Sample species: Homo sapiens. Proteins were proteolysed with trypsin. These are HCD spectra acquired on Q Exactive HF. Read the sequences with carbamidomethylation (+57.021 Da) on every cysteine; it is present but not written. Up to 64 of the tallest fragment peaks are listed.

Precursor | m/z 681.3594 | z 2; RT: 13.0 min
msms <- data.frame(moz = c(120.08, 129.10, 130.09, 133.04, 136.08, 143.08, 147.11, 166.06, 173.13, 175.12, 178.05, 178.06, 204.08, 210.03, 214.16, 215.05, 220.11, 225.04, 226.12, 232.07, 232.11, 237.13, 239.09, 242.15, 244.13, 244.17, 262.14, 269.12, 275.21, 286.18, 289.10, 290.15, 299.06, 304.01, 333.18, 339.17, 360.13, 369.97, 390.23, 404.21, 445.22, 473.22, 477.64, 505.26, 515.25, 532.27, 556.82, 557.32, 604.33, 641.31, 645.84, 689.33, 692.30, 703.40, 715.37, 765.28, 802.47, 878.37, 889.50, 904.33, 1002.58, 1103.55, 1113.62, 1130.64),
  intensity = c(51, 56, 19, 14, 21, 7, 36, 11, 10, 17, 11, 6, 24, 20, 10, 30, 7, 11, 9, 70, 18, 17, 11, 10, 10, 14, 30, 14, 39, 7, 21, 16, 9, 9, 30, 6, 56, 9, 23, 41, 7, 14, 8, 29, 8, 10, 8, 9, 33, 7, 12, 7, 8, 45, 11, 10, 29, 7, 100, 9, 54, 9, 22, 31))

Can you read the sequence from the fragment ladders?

With m/z 681.3594 and charge 2+, the precursor has a neutral mass of 1360.704 Da.

y ladder, read from the C-terminal end, beginning with water plus a proton (19.018):
y1 147.11: +128.09 = K
y2 275.21: +128.10 = K
y3 390.23: +115.02 = D
y4 505.26: +115.03 = D
y5 604.33: +99.07 = V
y6 703.40: +99.07 = V
y7 802.47: +99.07 = V
y8 889.50: +87.03 = S
y9 1002.58: +113.08 = L/I
y10 1130.64: +128.06 = Q
MH+ minus the last y ion: 231.07 = a mass that would fit A + C(+57.02)

The b series is read from the N-terminus and starts from a proton (1.007):
b2 232.07: +231.06 = a mass that would fit A + C(+57.02)
b3 360.13: +128.06 = Q
b4 473.22: +113.09 = L/I

Sequence with mass gaps: [gap 231.06]QLSVVVDDKK. Any L could be I.

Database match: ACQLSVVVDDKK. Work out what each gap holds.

231.06: AC(cam), 231.068 by calculation
Its calculated mass is 1360.702 Da, and the precursor gives 1360.704.

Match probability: 0.99
Peaks accounted for: 147.11 = y1; 275.21 = y2; 390.23 = y3; 505.26 = y4; 604.33 = y5; 703.40 = y6; 802.47 = y7; 889.50 = y8; 1002.58 = y9; 1130.64 = y10; 645.84 = y11(2+); 232.07 = b2; 360.13 = b3; 473.22 = b4; 129.10 = y1-H2O; 130.09 = y1-NH3; 1113.62 = y10-NH3; 556.82 = y10-H2O(2+); 557.32 = y10-NH3(2+); 641.31 = b6-H2O; 204.08 = a2; 445.22 = a4; 214.16 = internal QL-CO; 242.15 = internal QL; 244.13 = internal DK; 286.18 = internal SVV; 289.10 = internal CQ; 133.04 = C(cam) immonium